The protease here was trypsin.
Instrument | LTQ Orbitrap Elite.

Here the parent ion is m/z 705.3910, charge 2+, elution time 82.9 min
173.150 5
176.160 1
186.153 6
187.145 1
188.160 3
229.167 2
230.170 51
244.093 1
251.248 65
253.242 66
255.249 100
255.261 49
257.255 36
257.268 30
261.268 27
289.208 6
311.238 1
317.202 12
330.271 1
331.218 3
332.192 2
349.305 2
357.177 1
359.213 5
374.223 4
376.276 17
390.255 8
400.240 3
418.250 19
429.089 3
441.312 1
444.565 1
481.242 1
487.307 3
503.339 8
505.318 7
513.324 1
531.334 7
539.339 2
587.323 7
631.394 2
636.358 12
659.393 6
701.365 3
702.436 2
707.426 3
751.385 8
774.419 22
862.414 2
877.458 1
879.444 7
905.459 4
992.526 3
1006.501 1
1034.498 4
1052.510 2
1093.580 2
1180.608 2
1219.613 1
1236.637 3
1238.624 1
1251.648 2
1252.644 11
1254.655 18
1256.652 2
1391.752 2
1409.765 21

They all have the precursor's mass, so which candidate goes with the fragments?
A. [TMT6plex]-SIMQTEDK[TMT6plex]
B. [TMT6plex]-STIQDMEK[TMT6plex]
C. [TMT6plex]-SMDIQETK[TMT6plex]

Answer: B, [TMT6plex]-STIQDMEK[TMT6plex]. b and y ions matched: 4 for A, 14 for B and 4 for C.

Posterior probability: 99%
Assigned peaks: 230.17 = tag ion, 289.21 = a1, 317.20 = b1, 357.18 = int(IQD), 376.28 = y1, 390.26 = a2, 400.24 = b2-H2O, 418.25 = b2, 487.31 = y2-H2O, 503.34 = a3, 505.32 = y2, 513.32 = b3-H2O, 531.33 = b3, 631.39 = a4, 636.36 = y3, 659.39 = b4, 751.39 = y4, 774.42 = b5, 862.41 = y5-NH3, 877.46 = a6, 879.44 = y5, 905.46 = b6, 992.53 = y6, 1006.50 = a7, 1034.50 = b7, 1093.58 = y7, 1409.77 = precursor